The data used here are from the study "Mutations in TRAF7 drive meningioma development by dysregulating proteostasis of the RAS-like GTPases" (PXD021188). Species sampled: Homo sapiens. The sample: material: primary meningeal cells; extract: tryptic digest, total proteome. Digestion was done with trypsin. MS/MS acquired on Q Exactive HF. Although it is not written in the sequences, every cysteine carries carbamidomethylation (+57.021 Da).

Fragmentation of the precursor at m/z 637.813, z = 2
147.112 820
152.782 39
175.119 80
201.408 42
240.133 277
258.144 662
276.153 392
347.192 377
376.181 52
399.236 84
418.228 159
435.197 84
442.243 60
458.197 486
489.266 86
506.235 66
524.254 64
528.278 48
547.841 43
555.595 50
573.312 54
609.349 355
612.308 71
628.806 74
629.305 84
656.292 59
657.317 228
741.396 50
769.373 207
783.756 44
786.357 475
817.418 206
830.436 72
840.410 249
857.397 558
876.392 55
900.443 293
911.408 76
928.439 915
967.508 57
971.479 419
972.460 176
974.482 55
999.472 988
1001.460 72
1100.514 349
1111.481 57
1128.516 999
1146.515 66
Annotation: 147.112 -> y1; 276.153 -> y2; 347.192 -> y3; 418.228 -> y4; 489.266 -> y5; 876.392 -> y8; 399.236 -> b3; 528.278 -> b4; 657.317 -> b5; 786.357 -> b6; 857.397 -> b7; 928.439 -> b8; 999.472 -> b9; 1128.516 -> b10; 258.144 -> y2-H2O; 1100.514 -> y10-H2O; 911.408 -> b8-NH3; 1111.481 -> b10-NH3; 900.443 -> a8; 971.479 -> a9; 628.806 -> prec-H2O^2; 629.305 -> prec-NH3^2
Plausible peptides:
#1 RLEEEEAAAEK [confident]
Mods: none
Share of listed intensity explained: 72%
Bonds covered: 8 of 10
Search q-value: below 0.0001
Protein match: 28S rRNA (uridine-N(3))-methyltransferase (SPOUT1, Q5T280)
Location: 56-66
Measured neutral mass: 1273.611 Da
Stretches of unproven order: R1-E3
Probable second peptide in the scan: RGEDPTIACQK [z=2] - 435.197 -> y3; 458.197 -> b4; 506.235 -> y4; 817.418 -> y7